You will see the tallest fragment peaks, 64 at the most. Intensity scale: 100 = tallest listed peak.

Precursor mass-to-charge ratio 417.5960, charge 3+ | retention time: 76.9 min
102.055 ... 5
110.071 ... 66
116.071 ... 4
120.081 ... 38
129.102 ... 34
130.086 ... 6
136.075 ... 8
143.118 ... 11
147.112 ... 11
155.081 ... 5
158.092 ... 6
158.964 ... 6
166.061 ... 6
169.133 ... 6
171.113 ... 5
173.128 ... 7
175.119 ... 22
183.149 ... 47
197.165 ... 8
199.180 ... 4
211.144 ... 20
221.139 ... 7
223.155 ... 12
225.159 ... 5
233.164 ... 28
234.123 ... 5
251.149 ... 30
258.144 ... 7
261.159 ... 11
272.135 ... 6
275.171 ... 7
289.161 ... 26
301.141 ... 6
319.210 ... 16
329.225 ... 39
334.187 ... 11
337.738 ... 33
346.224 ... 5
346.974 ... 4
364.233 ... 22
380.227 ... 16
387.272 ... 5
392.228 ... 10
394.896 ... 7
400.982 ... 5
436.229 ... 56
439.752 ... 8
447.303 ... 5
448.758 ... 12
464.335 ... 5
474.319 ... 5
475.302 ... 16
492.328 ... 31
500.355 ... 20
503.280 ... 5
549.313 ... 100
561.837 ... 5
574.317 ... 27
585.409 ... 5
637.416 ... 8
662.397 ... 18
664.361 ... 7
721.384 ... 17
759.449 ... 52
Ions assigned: {"y5": 549.31, "immonium H": 110.07, "y4": 436.23, "y7": 759.45, "internal-PI-CO": 183.15, "immonium F": 120.08, "b4": 492.33, "internal-LH": 251.15, "internal-LF-CO": 233.16, "y3": 289.16, "internal-LLH": 364.23, "y1": 175.12, "internal-PI": 211.14, "y6": 662.40, "b4-NH3": 475.30, "y7++": 380.23, "internal-LH-CO": 223.16, "y8++": 448.76, "internal-LF": 261.16, "y1-NH3": 158.09, "b3-H2O++": 169.13, "y3-NH3": 272.14, "a4": 464.34, "b4-H2O": 474.32, "b2-NH3": 225.16, "y10++": 561.84}
Proposed sequence: KLLHPILFGGR
Confidence in the match: secure, 99%
Modifications: none
Elemental formula: C60H99N17O12
Theoretical neutral mass: 1249.7659 Da
Mass error: +0.2 ppm
Backbone bonds with an ion: 8 of 10
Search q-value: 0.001
Neutral mass: 1249.766 Da
Cleavage: one end was not made by the enzyme

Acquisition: The biological material was derived from Arabidopsis thaliana. Proteins were subjected to digestion with trypsin. These are HCD spectra acquired on Q Exactive.